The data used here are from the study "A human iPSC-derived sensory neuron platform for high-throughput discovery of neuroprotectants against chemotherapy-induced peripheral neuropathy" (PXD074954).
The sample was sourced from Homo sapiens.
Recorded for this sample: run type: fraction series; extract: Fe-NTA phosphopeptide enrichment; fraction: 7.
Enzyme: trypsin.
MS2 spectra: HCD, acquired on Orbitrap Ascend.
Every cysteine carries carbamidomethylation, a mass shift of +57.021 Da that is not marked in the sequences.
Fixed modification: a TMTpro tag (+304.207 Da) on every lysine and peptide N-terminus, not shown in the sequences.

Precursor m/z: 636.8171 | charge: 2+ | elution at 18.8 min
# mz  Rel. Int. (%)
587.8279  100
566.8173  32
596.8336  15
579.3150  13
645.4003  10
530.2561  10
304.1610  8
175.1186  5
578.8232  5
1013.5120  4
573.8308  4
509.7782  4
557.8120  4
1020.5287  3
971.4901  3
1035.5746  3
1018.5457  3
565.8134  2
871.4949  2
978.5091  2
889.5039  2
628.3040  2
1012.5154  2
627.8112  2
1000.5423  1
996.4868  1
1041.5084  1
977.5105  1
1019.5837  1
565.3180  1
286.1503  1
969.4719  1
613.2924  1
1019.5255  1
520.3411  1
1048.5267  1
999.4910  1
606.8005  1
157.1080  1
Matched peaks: 157.1080 -> y(1)-H2O, 175.1186 -> y(1), 286.1503 -> y(2)-H2O, 304.1610 -> y(2), 530.2561 -> y(4), 587.8279 -> precursor-H3PO4^2+, 613.2924 -> y(5)-H3PO4, 627.8112 -> precursor-H2O^2+, 628.3040 -> precursor-NH3^2+, 645.4003 -> b(3)-H3PO4, 871.4949 -> b(5)-H3PO4, 969.4719 -> b(5), 1000.5423 -> b(6)-H3PO4
ID: TRT(ph)PEER (confidence 0.90); or T(ph)RTPEER (confidence 0.05)
Same sequence; the site is what is uncertain.
PTMs: phosphorylation on T3; Calculated mass: 1271.6196 Da; Mass error: +0.1 ppm; Matched intensity: 56%; Bond coverage: 3 of 6; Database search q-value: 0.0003; Species: Homo sapiens; Measured neutral mass: 1271.620 Da; Order taken from the database: T1-T3, P4-E5